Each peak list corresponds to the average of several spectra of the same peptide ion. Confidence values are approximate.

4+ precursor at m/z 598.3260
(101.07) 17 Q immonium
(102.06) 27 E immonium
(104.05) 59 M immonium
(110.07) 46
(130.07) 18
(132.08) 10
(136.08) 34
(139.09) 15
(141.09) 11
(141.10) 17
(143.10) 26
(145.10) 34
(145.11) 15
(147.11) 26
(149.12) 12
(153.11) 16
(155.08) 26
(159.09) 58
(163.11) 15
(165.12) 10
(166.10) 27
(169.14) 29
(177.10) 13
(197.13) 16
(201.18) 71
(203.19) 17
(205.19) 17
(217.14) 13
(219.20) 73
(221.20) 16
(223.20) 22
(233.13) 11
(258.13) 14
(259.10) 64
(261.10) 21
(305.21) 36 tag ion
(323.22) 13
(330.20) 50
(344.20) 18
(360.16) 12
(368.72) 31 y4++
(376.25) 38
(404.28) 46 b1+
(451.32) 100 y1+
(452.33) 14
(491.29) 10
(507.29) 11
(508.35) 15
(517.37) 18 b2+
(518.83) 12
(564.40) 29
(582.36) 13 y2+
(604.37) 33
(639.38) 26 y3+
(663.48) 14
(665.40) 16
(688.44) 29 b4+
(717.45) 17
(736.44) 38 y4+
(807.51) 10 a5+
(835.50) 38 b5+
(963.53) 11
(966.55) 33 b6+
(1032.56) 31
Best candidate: [+304.2054]-VINGFMIQGGGFEPGMK[+304.2054]
Estimated probability: 99%
Competing matches: none close
Chemical formula: C94[13C]14H172N26[15N]2O28S2
From protein: Peptidyl-prolyl cis-trans isomerase B (ppiB, P23869)

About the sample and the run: The sample was obtained from Escherichia coli. Fragmentation technique: HCD.